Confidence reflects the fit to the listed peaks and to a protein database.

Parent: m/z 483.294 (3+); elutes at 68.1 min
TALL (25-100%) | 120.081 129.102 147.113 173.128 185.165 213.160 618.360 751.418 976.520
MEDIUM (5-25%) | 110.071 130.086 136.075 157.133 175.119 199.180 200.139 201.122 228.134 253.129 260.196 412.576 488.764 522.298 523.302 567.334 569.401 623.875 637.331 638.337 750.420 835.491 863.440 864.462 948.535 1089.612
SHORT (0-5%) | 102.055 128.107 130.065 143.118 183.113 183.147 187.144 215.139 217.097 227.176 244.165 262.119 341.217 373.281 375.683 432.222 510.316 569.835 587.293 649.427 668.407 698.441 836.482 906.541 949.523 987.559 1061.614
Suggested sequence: IVPFRGEYLLLK (99%)
Formula: C71H114N16O16
Backbone bonds with an ion: 7 of 11
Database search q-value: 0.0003
Organism: Nasonia vitripennis
Precursor neutral mass: 1446.860 Da
Peak assignments: 102.055 (imm E) | 120.081 (imm F) | 129.102 (y_1-H2O) | 130.086 (y_1-NH3) | 136.075 (imm Y) | 147.113 (y_1) | 185.165 (a_2) | 187.144 (y_3^2) | 199.180 (int. LL-CO) | 213.160 (b_2) | 227.176 (int. LL) | 260.196 (y_2) | 373.281 (y_3) | 412.576 (y_10^3) | 569.835 (y_9^2) | 587.293 (int. PFRGE) | 618.360 (y_10^2) | 649.427 (y_5) | 835.491 (y_7)

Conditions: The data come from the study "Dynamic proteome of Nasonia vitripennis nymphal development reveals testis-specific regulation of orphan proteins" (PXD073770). The specimen is from Nasonia vitripennis. For digestion, trypsin was used. The peptides were measured on Q Exactive HF.